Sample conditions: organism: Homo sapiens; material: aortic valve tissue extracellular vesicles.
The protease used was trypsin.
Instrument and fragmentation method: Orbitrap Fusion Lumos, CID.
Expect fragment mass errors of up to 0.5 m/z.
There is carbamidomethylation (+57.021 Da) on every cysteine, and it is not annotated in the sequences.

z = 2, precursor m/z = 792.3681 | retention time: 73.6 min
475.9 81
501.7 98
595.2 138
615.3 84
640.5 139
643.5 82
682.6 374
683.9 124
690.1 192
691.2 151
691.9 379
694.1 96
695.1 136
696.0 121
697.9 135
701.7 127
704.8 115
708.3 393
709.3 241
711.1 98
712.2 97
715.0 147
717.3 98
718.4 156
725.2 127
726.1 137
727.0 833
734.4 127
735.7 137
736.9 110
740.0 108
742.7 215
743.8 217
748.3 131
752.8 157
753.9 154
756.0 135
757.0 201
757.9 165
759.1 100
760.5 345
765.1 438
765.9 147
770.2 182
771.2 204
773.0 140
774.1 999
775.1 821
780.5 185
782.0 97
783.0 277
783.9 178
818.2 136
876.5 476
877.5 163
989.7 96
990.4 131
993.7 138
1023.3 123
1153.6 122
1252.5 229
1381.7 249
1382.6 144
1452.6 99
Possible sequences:
1. TGDTGM[+31.9898]LPANYVEAI [fairly confident]
Mods: dioxidation on M6
Calculated mass: 1582.7185 Da
Mass error: +2.0 ppm
Explained intensity: 17%
Protein: LIM and SH3 domain protein 1 (LASP1, Q14847)
Species: Homo sapiens
Order taken from the database: T1-M6, P8-N10
What each peak is: 595.2 -> b6, 708.3 -> y6 or b7, 876.5 -> y8, 877.5 -> y8 iso1, 989.7 -> y9, 990.4 -> b10, 1153.6 -> b11, 1252.5 -> b12, 1381.7 -> b13, 1382.6 -> b13 iso1, 1452.6 -> b14